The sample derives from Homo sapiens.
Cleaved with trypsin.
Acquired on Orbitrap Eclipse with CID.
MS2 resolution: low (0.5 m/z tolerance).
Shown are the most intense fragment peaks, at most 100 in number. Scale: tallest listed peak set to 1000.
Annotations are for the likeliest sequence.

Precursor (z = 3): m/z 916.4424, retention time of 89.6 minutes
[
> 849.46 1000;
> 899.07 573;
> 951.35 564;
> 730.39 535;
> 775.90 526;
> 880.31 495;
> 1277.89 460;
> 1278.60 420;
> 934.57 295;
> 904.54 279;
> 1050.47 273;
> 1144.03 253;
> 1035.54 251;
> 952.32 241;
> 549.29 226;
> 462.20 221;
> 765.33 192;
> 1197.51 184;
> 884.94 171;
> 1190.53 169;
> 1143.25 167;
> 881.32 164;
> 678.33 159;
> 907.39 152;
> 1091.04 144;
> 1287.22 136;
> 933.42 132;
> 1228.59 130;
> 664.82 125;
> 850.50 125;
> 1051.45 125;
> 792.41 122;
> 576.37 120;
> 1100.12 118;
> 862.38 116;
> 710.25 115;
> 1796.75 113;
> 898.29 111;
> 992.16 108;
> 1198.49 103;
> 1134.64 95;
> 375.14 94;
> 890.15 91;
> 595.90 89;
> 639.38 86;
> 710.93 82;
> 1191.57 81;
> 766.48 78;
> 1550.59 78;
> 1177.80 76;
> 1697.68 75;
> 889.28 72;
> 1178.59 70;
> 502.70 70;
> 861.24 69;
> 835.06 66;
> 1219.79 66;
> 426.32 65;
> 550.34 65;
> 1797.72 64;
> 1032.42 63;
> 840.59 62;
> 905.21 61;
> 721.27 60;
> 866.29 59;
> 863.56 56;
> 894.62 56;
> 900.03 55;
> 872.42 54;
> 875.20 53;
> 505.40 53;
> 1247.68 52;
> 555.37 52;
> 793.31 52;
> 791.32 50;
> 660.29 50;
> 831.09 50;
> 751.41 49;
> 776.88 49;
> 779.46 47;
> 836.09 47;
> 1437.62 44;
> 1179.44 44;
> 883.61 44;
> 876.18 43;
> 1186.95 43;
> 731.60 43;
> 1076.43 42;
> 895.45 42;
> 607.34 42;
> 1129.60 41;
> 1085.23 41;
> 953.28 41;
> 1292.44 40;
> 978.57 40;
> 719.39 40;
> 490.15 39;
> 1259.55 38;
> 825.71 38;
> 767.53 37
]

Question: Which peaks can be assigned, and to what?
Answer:
y3	375.14
y4	462.20
y5	549.29
y6	678.33
y7	765.33
y8	880.31
y9	951.35
y10	1050.47
y11	1197.51
y14 2+	779.46
y15 2+	872.42
y17 2+	978.57
b2	505.40
b3	576.37
b5	792.41
b6	907.39
b8	1190.53
b8 2+	595.90
b9 2+	639.38
b10	1437.62
b11	1550.59
b11 2+	775.90
b12	1697.68
b12 2+	849.46
b13	1796.75
b13 2+	899.07
b14 2+	934.57
b15 2+	992.16
b16 2+	1035.54
b17 2+	1100.12
b18 2+	1144.03
b19 2+	1186.95
b21 2+	1287.22
y6-H2O	660.29
y8-H2O	862.38
y9-H2O	933.42
y10-H2O	1032.42
b9-H2O	1259.55
b13-H2O 2+	890.15
b17-H2O 2+	1091.04
b18-H2O 2+	1134.64
b20-H2O 2+	1228.59
b21-H2O 2+	1277.89
y5 iso1	550.34
y7 iso1	766.48
b5 iso1	793.31
y8-H2O iso1	863.56
y8 iso1	881.32
y9 iso1	952.32
y10 iso1	1051.45
b8 iso1	1191.57
y11 iso1	1198.49
b13 iso1	1797.72

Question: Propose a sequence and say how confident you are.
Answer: [TMTpro]-SLASEDPWSC[Carbamidomethyl]LFVADSESSTVR, very high

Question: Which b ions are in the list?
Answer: b2, b3, b5, b6, b8, b9, b10, b11, b12, b13, b14, b15, b16, b17, b18, b19 and b21.

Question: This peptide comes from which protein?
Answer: NHL repeat-containing protein 2 (NHLRC2, Q8NBF2), residues 416 to 437.